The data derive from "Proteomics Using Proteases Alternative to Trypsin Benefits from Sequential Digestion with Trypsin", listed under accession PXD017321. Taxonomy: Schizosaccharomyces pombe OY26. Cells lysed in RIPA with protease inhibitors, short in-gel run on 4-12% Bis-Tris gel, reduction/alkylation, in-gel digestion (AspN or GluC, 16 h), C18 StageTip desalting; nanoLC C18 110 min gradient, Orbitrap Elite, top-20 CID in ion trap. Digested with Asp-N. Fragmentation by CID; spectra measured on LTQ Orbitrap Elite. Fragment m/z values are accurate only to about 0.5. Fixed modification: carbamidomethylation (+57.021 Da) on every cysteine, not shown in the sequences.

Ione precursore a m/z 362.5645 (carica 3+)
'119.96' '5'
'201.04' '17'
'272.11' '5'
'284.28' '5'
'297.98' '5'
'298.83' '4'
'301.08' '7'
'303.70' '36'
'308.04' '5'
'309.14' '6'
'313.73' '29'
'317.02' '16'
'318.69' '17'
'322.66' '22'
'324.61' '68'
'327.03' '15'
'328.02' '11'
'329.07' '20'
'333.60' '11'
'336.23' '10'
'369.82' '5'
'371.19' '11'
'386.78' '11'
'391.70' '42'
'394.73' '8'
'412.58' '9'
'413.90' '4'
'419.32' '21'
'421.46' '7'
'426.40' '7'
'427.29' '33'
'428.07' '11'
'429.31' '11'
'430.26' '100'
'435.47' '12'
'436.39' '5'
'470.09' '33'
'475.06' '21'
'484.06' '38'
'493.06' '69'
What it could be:
* DRVVVRKLT	90%
Calculated mass: 1084.6717 Da | Share of listed intensity explained: 25% | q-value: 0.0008 | Protein's organism: Schizosaccharomyces pombe | Neutral mass: 1084.672 Da | Stretches of unproven order: V5-K7
Fragment ions:
119.96  y1
324.61  y8+++
272.11  b2
371.19  b3
470.09  b4
427.29  b7++
484.06  b8++